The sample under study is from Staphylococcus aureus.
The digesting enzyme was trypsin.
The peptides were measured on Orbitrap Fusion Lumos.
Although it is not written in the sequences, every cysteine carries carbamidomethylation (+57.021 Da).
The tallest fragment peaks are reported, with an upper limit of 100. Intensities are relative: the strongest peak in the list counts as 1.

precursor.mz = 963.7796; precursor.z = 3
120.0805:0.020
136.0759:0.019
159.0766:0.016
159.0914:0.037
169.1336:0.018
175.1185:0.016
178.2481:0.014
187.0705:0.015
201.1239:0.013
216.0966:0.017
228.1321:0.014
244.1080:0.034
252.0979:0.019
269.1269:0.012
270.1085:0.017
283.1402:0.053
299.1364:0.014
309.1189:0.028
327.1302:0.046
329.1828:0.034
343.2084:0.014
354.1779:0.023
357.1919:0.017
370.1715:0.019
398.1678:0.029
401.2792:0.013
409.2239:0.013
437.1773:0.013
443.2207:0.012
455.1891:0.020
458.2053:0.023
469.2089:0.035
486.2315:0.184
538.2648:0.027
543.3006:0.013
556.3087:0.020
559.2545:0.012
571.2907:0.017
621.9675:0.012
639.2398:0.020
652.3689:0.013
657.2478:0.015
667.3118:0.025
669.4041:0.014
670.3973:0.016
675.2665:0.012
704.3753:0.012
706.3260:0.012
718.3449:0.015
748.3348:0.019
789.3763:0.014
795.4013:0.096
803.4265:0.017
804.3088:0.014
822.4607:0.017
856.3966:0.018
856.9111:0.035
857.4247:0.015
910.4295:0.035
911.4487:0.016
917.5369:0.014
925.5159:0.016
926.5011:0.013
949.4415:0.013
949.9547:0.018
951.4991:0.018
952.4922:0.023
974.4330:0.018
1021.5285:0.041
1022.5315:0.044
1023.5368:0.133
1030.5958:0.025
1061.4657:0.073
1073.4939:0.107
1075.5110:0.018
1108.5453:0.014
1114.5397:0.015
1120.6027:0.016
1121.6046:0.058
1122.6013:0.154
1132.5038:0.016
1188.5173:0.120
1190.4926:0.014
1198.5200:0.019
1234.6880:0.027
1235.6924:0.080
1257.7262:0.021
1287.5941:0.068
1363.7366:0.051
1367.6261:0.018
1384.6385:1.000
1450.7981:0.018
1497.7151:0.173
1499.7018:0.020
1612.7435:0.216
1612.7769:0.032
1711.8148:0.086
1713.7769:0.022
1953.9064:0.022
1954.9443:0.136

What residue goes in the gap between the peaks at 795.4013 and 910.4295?
Spacing 115.0282 -> aspartate (D), residue mass 115.0269.

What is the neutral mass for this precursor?
2888.317 Da = 3 × (m/z − 1.00728).

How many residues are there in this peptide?
A total of 26 residues.

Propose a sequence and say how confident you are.
EGTGAGSDFLGWVDLPVDYDKEEFSR
Conf.: 0.99

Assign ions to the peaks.
imm. F 120.0805
imm. Y 136.0759
a2 159.0766
imm. W 159.0914
y1 175.1185
b2 187.0705
GTG internal 216.0966
GW internal 244.1080
b3-H2O 270.1085
b4-H2O 327.1302
LGW internal 357.1919
b5-H2O 398.1678
y3 409.2239
b6-H2O 455.1891
GWVD internal 458.2053
y4 538.2648
b8-H2O 657.2478
y5 667.3118
b8 675.2665
PVDYDK internal 718.3449
y6 795.4013
b9-H2O 804.3088
y14 2+ 856.3966
y7 910.4295
y15 2+ 949.4415
b11-H2O 974.4330
y8 1073.4939
y9 1188.5173
y10 1287.5941
y11-NH3 1367.6261
y11 1384.6385
y12 1497.7151
y13 1612.7435
y14 1711.8148
y16 1954.9443

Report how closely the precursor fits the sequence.
The error is +1.0 ppm, given a calculated m/z of 963.7786.

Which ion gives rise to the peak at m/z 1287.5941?
m/z 1287.5941 represents y10, namely the last 10 residues (VDYDKEEFSR), charge 1+.